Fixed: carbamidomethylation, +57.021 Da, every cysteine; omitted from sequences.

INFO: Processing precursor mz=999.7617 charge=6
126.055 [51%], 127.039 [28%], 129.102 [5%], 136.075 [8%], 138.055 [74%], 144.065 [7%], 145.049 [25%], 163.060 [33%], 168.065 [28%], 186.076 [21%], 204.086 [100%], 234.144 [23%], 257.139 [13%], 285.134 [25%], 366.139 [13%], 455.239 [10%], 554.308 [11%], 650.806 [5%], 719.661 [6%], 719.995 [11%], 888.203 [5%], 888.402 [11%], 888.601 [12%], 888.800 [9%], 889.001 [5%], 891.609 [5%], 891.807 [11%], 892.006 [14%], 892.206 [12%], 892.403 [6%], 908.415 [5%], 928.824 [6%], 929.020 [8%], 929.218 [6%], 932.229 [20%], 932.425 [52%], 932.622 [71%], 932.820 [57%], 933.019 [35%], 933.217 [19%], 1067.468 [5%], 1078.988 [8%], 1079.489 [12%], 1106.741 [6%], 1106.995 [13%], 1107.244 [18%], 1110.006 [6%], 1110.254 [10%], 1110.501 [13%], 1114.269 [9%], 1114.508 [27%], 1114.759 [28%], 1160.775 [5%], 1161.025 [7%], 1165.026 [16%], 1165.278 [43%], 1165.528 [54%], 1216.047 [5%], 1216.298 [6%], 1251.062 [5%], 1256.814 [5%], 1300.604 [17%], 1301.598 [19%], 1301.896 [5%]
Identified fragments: none made
Sequences that fit: unidentified
Neutral mass: 5992.527 Da

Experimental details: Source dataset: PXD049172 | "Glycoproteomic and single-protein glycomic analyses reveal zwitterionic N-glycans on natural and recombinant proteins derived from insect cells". The study's record names Spodoptera frugiperda and Trichoplusia ni. Sample conditions: strain: Sf9; material: whole cell lysate; medium: IPL-41 medium without additives; time: 4 days; extract: tryptic glycopeptides, IP-HILIC enriched; fraction: IP-HILIC fraction 37. Enzymatic digestion was performed using trypsin. The mass spectrometer was Orbitrap Exploris 480.